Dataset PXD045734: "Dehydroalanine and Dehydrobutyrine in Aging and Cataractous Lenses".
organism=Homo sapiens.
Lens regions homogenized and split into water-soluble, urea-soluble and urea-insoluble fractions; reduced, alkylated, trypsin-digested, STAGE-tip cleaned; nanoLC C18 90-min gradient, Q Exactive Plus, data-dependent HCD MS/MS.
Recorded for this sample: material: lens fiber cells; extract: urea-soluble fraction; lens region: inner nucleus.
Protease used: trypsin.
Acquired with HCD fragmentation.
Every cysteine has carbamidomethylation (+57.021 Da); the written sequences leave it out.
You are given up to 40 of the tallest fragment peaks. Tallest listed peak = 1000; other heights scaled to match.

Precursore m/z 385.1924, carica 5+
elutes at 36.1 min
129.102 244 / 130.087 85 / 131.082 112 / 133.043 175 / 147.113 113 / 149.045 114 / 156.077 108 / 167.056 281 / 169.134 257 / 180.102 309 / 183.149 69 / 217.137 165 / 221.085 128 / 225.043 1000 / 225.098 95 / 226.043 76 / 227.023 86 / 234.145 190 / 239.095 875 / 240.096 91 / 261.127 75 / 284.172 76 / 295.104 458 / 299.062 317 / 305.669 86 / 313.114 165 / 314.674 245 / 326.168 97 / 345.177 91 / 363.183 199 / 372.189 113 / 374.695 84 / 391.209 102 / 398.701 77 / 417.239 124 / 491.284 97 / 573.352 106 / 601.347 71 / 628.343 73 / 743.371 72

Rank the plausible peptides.
LM(+15.99)SFRPICSAN(+0.98)HKESK [firm]

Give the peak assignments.
| m/z | ion |
|---|---|
| 147.113 | y1 |
| 234.145 | y2 |
| 491.284 | y4 |
| 628.343 | y5 |
| 314.674 | y5++ |
| 743.371 | y6 |
| 372.189 | y6++ |
| 261.127 | b2 |
| 326.168 | b5++ |
| 374.695 | b6++ |
| 129.102 | y1-H2O |
| 130.087 | y1-NH3 |
| 345.177 | y3-H2O |
| 305.669 | y5-H2O++ |
| 398.701 | y7-H2O++ |
| 391.209 | int. SFR |
| 133.043 | imm(C(cam)) |

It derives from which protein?
Beta-crystallin A3 (CRYBA1, P05813), residues 110 to 125.

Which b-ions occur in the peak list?
b2, b5 and b6.

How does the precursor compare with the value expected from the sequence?
With a calculated m/z of 385.1910, the error comes to +3.6 ppm.

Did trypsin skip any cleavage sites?
It contains 1, located after K13.